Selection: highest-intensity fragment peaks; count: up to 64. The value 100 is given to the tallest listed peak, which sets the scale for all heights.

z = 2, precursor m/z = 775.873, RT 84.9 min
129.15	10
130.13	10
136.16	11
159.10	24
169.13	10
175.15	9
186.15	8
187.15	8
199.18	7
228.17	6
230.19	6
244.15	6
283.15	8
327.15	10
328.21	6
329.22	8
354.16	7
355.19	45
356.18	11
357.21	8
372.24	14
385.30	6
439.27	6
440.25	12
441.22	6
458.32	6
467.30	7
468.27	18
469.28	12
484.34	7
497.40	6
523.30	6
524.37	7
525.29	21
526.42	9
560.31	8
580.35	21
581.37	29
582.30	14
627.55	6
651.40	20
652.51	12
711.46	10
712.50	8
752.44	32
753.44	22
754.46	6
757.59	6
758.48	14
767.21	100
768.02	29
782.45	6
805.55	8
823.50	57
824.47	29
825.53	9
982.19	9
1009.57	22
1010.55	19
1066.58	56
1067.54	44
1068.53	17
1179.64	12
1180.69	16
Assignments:
m/z 175.15: y1
m/z 523.30: y5
m/z 580.35: y6
m/z 651.40: y7
m/z 752.44: y8
m/z 823.50: y9
m/z 1009.57: y10
m/z 1066.58: y11
m/z 1179.64: y12
m/z 186.15: b2
m/z 372.24: b4
m/z 805.55: y9-H2O
m/z 581.37: y12-H2O^2+
m/z 169.13: b2-NH3
m/z 283.15: b3-H2O
m/z 354.16: b4-H2O
m/z 355.19: b4-NH3
m/z 467.30: b5-H2O
m/z 468.27: b5-NH3
m/z 524.37: b6-H2O
m/z 525.29: b6-NH3
m/z 711.46: b7-NH3
m/z 782.45: b8-NH3
m/z 767.21: precursor-H2O^2+
m/z 159.10: imm W
m/z 356.18: b4-NH3 M+1
m/z 526.42: b6-NH3 M+1
m/z 824.47: y9 M+1
m/z 1067.54: y11 M+1
Best candidate: QGN[Deamidated]ALGWATAGGSGFR
Assignment confidence: fairly confident, 85%
Not ruled out: something else [doubtful, 15%]
Mods: deamidation on N3
Chemical formula: C67H99N21O22
Intensity explained: 65%
Backbone bonds with an ion: 10 of 15
Measured neutral mass: 1549.731 Da
Residues whose order the peaks leave open: Q1-G2, N3-A4, G12-F15

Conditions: Cleaved with trypsin. Fragment spectra were generated by HCD and measured on Orbitrap Fusion. The fragment scans are low resolution (about ±0.5 m/z).